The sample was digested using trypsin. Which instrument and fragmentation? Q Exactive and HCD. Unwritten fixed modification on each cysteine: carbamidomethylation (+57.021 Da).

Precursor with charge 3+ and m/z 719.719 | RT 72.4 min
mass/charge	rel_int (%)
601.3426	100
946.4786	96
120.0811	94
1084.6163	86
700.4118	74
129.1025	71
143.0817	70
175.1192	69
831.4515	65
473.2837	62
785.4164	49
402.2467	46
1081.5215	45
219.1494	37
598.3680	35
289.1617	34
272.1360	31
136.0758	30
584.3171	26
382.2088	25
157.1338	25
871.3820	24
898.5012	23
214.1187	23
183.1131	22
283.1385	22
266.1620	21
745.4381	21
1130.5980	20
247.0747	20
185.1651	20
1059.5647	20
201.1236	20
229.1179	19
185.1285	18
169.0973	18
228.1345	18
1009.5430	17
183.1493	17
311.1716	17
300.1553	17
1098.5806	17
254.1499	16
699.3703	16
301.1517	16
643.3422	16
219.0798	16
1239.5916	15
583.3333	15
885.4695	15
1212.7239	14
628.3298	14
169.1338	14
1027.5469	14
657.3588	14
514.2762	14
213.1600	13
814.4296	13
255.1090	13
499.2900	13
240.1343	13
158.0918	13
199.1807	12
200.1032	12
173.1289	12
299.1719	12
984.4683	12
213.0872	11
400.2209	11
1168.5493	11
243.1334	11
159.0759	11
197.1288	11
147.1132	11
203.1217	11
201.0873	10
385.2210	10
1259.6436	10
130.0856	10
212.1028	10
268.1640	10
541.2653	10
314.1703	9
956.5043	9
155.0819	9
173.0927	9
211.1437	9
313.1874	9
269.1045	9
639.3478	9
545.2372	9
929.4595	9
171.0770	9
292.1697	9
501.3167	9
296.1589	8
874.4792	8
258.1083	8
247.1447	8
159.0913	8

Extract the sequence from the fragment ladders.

The neutral mass calculated from the precursor m/z 719.719 and charge 3+ is 2156.135 Da.

We read the y series from the C-terminus, starting from water plus a proton (19.018):
y1 175.1192: +156.1014 = R
y2 289.1617: +114.0425 = N
y3 402.2467: +113.0850 = L/I
y4 473.2837: +71.0370 = A
y5 601.3426: +128.0589 = Q
y6 700.4118: +99.0692 = V
y7 831.4515: +131.0397 = M
y8 946.4786: +115.0271 = D
y9 1059.5647: +113.0861 = L/I
y10 1130.5980: +71.0333 = A
y11 1259.6436: +129.0456 = E
From the final y ion to the full peptide (MH+): 897.50 = residues not identified by this step

b ions in order from the N-terminus, measured from a proton (1.007):
b2 143.0817: +142.0744 = a gap consistent with A + A
b3 214.1187: +71.0370 = A
b4 301.1517: +87.0330 = S
b5 400.2209: +99.0692 = V
b7 657.3588: +257.1379 = a gap that fits E + K, or R + T (order open)
b8 785.4164: +128.0576 = Q
b9 898.5012: +113.0848 = L/I
b10 1027.5469: +129.0457 = E
b11 1098.5806: +71.0337 = A

Combined: [gap 142.0744]ASV[gap 257.1379]QLEALDMVQALNR. These steps give only the mass of each gap. Each L may be isoleucine.

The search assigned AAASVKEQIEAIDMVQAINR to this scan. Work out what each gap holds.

AA weighs 142.074, for the gap of 142.0744.
KE weighs 257.138, for the gap of 257.1379.
The whole peptide comes to 2156.126 Da, against 2156.135 measured.

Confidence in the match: 99%
Assigned peaks: 143.08 b2, 157.13 AI-CO internal, 158.09 y1-NH3, 159.08 AS internal, 173.09 EA-CO internal, 175.12 y1, 185.13 AI internal, 200.10 QA internal, 201.09 EA internal, 201.12 ID-CO internal, 214.12 b3, 219.08 DM-CO internal, 228.13 VQ internal, 229.12 ID internal, 243.13 IE internal, 247.07 DM internal, 258.11 EQ internal, 272.14 y2-NH3, 283.14 b4-H2O, 289.16 y2, 296.16 IEA-H2O internal, 299.17 VQA internal, 300.16 AID internal, 301.15 b4, 313.19 QAI internal, 314.17 IEA internal, 382.21 b5-H2O, 385.22 y3-NH3, 400.22 b5, 402.25 y3, 473.28 y4, 499.29 KEQI internal, 514.28 b10++, 584.32 y5-NH3, 601.34 y5, 639.35 b7-H2O, 657.36 b7, 700.41 y6, 785.42 b8, 814.43 y7-NH3, 831.45 y7, 898.50 b9, 929.46 y8-NH3, 946.48 y8, 1027.55 b10, 1059.56 y9, 1098.58 b11, 1130.60 y10, 1259.64 y11